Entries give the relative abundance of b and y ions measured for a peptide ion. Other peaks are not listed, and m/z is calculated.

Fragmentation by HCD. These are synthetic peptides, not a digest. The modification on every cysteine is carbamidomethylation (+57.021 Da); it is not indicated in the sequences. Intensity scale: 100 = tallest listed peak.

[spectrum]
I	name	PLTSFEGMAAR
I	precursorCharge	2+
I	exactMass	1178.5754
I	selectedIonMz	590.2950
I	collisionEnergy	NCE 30
M/Z,abundance,annotation
175.119,13,y1
211.144,32,b2
312.192,12,b3
317.193,1,y3
399.224,2,b4
448.234,1,y4
485.227,1,y9++
505.255,20,y5
546.292,1,b5
634.298,18,y6
675.335,1,b6
781.366,20,y7
868.398,36,y8
969.446,100,y9
1082.530,20,y10

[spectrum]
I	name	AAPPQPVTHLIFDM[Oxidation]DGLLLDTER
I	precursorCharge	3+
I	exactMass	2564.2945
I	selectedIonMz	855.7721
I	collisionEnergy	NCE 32
M/Z,abundance,annotation
143.081,11,b2
175.119,28,y1
240.134,10,b3
304.162,3,y2
405.209,63,y3
465.246,3,b5
520.236,45,y4
633.320,73,y5
720.837,4,y12++
746.404,88,y6
859.488,19,y7
902.451,10,y15++
916.510,100,y8
1031.537,47,y9
1051.035,29,y18++
1163.591,13,y20++
1178.572,24,y10
1212.117,12,y21++
1293.599,30,y11
1440.667,42,y12
1553.752,13,y13

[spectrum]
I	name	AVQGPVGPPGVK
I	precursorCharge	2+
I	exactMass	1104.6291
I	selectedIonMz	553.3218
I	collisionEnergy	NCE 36
M/Z,abundance,annotation
147.113,7,y1
171.113,21,b2
246.181,2,y2
299.171,8,b3
303.203,4,y3
356.193,5,b4
375.729,10,y8++
400.255,17,y4
468.269,1,y10++
497.308,60,y5
554.330,100,y6
653.398,13,y7
750.451,45,y8
807.472,76,y9
935.531,9,y10

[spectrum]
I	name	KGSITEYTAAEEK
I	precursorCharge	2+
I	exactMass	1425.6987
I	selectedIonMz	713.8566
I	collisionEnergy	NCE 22
M/Z,abundance,annotation
147.113,33,y1
186.124,11,b2
273.156,6,b3
276.155,100,y2
386.240,27,b4
405.198,13,y3
476.235,15,y4
487.287,7,b5
511.761,7,b10++
547.272,11,y5
576.283,5,b11++
616.330,23,b6
648.320,17,y6
779.393,11,b7
811.383,25,y7
880.441,8,b8
940.426,14,y8
951.478,15,b9
1041.474,39,y9
1151.558,66,b11
1154.558,6,y10
1241.590,10,y11
1280.600,34,b12
1298.611,57,y12

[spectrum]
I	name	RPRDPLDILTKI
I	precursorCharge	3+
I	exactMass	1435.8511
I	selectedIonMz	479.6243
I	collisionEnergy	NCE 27
M/Z,abundance,annotation
132.102,17,y1
254.161,1,b2
260.197,13,y2
263.148,84,b4++
361.245,4,y3
368.217,1,b6++
425.730,40,b7++
482.272,18,b8++
525.289,8,b4
538.814,61,b9++
589.338,100,b10++
640.882,2,y11++
653.385,66,b11++
702.440,1,y6
850.453,1,b7
912.576,18,y8

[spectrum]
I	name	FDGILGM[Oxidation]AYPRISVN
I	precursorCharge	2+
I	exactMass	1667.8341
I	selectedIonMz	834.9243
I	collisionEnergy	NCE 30
M/Z,abundance,annotation
133.061,9,y1
232.129,4,y2
263.103,24,b2
319.161,1,y3
320.124,100,b3
432.245,1,y4
433.208,38,b4
460.253,1,y8++
533.771,1,y9++
546.292,5,b5
588.346,6,y5
603.314,3,b6
618.824,3,y11++
675.366,1,y12++
675.847,1,b12++
685.399,74,y6
703.877,1,y13++
719.363,2,b13++
750.349,2,b7
821.386,4,b8
848.462,25,y7
919.500,27,y8
984.450,3,b9
1066.535,10,y9
1123.556,55,y10
1236.641,32,y11
1349.725,1,y12
1350.688,2,b12
1406.746,2,y13
1437.719,1,b13
1521.773,1,y14
1536.788,1,b14

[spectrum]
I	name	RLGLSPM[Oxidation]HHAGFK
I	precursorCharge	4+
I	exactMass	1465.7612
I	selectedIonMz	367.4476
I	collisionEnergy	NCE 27
M/Z,abundance,annotation
147.113,11,y1
211.624,1,y4++
264.169,4,b5++
270.192,5,b2
280.153,6,y5++
294.181,4,y2
312.695,1,b6++
314.153,19,y8+++
327.214,76,b3
343.164,6,y9+++
348.682,13,y6++
349.184,4,b9+++
351.203,9,y3
391.870,1,b11+++
422.200,7,y7++
422.240,11,y4
440.298,100,b4
440.893,1,b12+++
470.727,60,y8++
514.243,16,y9++
523.272,1,b9++
527.330,13,b5
559.299,16,y5
587.301,1,b11++
696.358,19,y6
843.393,4,y7

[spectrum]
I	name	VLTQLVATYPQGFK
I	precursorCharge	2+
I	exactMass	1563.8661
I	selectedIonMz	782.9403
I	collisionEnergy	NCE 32
M/Z,abundance,annotation
147.113,4,y1
213.160,34,b2
294.181,2,y2
314.207,8,b3
351.203,15,y3
442.266,17,b4
479.261,2,y4
505.769,1,y9++
555.350,14,b5
576.314,100,y5
654.419,2,b6
725.456,1,b7
739.377,23,y6
826.503,1,b8
840.425,28,y7
911.462,64,y8
1010.531,53,y9
1123.615,24,y10
1251.673,4,y11
1352.721,6,y12
1465.805,1,y13

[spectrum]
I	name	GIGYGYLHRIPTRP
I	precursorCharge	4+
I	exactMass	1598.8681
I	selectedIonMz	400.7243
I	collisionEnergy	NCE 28
M/Z,abundance,annotation
116.071,1,y1
171.113,4,b2
228.134,1,b3
235.640,1,y4++
330.538,1,y8+++
370.232,2,y6++
373.219,1,y3
384.893,1,y9+++
403.900,5,y10+++
438.762,10,y7++
458.254,7,y11+++
470.272,6,y4
477.261,8,y12+++
495.304,13,y8++
576.835,10,y9++
583.356,1,y5
605.346,100,y10++
686.878,1,y11++